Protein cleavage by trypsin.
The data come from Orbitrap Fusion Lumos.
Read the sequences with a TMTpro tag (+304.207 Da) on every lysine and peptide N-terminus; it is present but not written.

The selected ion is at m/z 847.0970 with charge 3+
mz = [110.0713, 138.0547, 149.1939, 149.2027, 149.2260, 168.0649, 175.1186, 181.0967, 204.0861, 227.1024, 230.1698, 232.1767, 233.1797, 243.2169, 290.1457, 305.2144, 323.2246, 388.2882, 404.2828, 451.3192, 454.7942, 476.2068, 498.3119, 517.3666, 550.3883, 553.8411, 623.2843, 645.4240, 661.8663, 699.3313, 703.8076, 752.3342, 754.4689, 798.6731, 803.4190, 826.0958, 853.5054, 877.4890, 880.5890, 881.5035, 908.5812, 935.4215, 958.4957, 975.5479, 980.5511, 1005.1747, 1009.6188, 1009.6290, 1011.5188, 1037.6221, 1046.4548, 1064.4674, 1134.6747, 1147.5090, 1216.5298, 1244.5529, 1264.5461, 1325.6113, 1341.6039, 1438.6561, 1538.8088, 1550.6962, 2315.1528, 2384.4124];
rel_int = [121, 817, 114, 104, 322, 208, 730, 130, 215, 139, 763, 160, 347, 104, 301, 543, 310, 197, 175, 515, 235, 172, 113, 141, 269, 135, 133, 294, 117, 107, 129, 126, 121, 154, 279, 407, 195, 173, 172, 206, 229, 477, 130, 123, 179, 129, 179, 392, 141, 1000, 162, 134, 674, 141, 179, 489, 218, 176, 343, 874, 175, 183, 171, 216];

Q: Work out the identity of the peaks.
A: 175.1186 (y1+ +R); 290.1457 (y2+ +D); 476.2068 (y4+ +GE); 935.4215 (y8+); 1064.4674 (y9+ +E); 908.5812 (b3+ +GKN); 454.7942 (b3++); 1037.6221 (b4+ +E); 1134.6747 (b5+ +P); 1046.4548 (y9-H2O+); 1244.5529 (y11-CH4SO+); 1341.6039 (y12-CH4SO+); 1438.6561 (y13-CH4SO+); 880.5890 (a3+); 1009.6290 (a4+); 305.2144 (intact tag)

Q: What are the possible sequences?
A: GKNEPPPM[+15.9949]ESPFQGEDR, 0.99

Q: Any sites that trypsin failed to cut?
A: 1 found, after K2.

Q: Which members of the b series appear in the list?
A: b3, b4 and b5.